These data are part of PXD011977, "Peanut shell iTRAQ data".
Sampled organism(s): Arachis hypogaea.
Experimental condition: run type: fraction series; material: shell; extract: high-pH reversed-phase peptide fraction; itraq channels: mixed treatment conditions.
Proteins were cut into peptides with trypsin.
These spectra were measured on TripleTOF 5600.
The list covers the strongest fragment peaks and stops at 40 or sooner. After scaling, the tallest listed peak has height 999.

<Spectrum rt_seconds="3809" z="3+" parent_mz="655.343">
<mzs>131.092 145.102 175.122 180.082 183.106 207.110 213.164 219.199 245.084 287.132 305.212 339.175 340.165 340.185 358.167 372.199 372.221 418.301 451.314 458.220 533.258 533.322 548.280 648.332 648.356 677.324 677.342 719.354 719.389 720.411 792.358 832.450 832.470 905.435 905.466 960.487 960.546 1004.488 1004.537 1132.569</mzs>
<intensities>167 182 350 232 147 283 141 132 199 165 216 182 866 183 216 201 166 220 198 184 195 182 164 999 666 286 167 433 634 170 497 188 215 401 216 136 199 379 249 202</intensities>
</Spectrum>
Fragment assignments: 175.122 [y1]; 548.280 [y4]; 677.324 [y5]; 792.358 [y6]; 905.435 [y7]; 1004.488 [y8]; 1132.569 [y9]; 418.301 [b1]; 533.322 [b2]; 648.356 [b3]; 719.389 [b4]; 832.470 [b5]; 960.546 [b6]; 287.132 [y2-NH3]; 305.212 [cleaved tag]
Best candidate: [+304.2054]-IDDALQVLDEMLER (99%)
Modified residues: an iTRAQ 8-plex tag on the N-terminus
Monoisotopic mass: 1963.0239 Da
Share of listed intensity explained: 43%
Bond coverage: 11 of 13